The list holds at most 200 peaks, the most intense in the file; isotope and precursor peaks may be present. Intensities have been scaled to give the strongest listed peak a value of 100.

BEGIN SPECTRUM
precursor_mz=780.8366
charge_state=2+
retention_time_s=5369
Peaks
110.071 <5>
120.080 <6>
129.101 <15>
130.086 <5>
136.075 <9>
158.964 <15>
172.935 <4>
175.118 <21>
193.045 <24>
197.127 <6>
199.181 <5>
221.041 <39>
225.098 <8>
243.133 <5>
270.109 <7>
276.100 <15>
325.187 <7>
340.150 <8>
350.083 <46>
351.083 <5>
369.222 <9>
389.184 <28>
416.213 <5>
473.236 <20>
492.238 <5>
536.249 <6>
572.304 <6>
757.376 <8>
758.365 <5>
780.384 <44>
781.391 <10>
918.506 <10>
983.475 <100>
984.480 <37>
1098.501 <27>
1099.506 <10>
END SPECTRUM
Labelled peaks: y4 = 416.213, y5 = 473.236, y6 = 572.304, y8 = 757.376, y10 = 983.475, y10++ = 492.238, y11 = 1098.501, b2 = 221.041, b3 = 350.083, y1-H2O = 129.101, y1-NH3 = 130.086, a2 = 193.045, EL internal = 243.133, GPD internal = 270.109, y10 13C = 984.480, y11 13C = 1099.506
Peptide matches:
* AC[Methylthio]ELDPEGQVGGPDK, probability 99%
Modified residues: methylthio (MMTS) blocking on C2 | Molecular formula: C63H101N17O25S2 | Mass error: -0.6 ppm | Bonds covered: 8 of 14 | Organism: Saccharomyces cerevisiae | Measured neutral mass: 1559.659 Da | Order not shown by the fragments: A1-C2, P6-E7, G8-Q9, G12-K15

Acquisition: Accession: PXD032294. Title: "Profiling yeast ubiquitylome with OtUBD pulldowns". The sample is from Saccharomyces cerevisiae. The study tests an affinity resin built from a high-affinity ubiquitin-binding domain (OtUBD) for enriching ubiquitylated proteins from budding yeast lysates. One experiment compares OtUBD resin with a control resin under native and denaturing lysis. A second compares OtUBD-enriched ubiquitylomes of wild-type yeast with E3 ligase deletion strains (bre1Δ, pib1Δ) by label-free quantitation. Sample details: material: whole cell lysate, affinity pulldown eluate; medium: YPD; time: mid-exponential phase. Cleavage enzyme: trypsin. Source instrument: Q Exactive.